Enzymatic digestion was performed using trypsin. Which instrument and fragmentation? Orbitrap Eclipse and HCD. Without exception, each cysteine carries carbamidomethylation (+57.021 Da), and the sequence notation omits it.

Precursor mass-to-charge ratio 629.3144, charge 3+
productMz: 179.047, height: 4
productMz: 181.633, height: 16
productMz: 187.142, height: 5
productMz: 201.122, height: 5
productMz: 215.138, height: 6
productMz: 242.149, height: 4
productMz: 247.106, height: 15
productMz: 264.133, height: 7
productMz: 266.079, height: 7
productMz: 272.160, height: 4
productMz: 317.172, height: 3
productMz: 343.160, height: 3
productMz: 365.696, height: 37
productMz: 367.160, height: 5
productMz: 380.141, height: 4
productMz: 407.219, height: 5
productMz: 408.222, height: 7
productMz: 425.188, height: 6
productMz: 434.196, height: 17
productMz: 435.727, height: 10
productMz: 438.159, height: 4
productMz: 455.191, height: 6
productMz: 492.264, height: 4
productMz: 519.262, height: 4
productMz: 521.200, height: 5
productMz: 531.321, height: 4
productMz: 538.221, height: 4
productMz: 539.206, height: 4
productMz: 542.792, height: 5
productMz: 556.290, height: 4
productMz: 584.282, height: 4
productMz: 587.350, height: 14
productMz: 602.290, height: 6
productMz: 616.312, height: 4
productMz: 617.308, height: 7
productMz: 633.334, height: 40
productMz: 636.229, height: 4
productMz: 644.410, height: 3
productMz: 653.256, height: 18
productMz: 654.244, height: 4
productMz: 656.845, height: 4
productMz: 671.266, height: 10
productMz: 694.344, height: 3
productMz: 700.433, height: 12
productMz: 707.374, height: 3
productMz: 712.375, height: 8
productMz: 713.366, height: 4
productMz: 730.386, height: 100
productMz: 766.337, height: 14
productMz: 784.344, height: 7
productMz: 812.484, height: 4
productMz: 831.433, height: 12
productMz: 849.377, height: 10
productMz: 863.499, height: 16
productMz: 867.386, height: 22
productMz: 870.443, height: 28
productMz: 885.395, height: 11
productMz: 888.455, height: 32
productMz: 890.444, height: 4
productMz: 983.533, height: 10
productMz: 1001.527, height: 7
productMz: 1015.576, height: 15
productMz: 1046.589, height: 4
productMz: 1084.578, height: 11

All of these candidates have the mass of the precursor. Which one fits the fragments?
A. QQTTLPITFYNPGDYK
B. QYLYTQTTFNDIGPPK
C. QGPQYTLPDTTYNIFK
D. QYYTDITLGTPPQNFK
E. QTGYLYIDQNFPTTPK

D fits best.

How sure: 0.99
Fragment ions: int IT-28 at 187.142, int IT at 215.138, a2 at 264.133, int TLG at 272.160, y5^2 at 317.172, y6^2 at 365.696, int YTD at 380.141, y7-18^2 at 407.219, y3 at 408.222, y8-18^2 at 435.727, b3 at 455.191, y9-18^2 at 492.264, y10-18^2 at 542.792, int PPQNF at 584.282, y5-17 at 616.312, y5 at 633.334, b5-18 at 653.256, b5-17 at 654.244, y12-18^2 at 656.845, b5 at 671.266, y13-18^2 at 707.374, y6-17 at 713.366, y6 at 730.386, b6-18 at 766.337, b6 at 784.344, y7 at 831.433, b7-18 at 867.386, y8-18 at 870.443, b7 at 885.395, y8 at 888.455, y9-18 at 983.533, y10-18 at 1084.578